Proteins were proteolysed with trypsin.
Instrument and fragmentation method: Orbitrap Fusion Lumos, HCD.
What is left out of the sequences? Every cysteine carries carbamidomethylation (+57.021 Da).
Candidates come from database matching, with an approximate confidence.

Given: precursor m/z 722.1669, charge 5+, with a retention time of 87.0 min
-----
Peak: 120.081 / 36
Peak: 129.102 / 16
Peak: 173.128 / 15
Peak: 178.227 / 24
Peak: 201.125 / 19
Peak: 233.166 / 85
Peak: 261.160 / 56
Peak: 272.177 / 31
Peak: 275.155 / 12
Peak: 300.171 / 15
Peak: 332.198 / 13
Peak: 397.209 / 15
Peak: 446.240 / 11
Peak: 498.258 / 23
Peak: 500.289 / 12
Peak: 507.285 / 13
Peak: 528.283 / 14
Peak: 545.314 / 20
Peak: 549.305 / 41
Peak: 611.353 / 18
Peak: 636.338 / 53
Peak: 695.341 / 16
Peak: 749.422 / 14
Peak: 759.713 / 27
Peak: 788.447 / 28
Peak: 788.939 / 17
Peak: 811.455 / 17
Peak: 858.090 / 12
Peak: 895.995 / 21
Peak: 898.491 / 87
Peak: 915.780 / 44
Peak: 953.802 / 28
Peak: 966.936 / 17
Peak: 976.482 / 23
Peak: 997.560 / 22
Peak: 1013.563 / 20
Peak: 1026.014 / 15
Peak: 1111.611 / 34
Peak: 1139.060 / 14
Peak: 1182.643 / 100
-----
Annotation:
- y5, 549.305
- y5 2+, 275.155
- y6 +S, 636.338
- y7 +L, 749.422
- y14 2+, 788.447
- b2 +WI, 300.171
- b4 +VT, 500.289
- b10 3+, 397.209
- b12 2+ +EA, 695.341
- b17 2+, 966.936
- b24 3+, 915.780
- y1-H2O, 129.102
- a2, 272.177
- F immonium, 120.081
Top candidate: WIVTAAHCLHEAPDSEDVTLRDLDLLSPSAFK - 90%
Modifications: only the fixed ones | Molecular formula: C160H248N42O51S | Theoretical neutral mass: 3605.7824 Da | Precursor mass error: +4.3 ppm | Cleavages seen: 10 of 31 | Precursor neutral mass: 3605.798 Da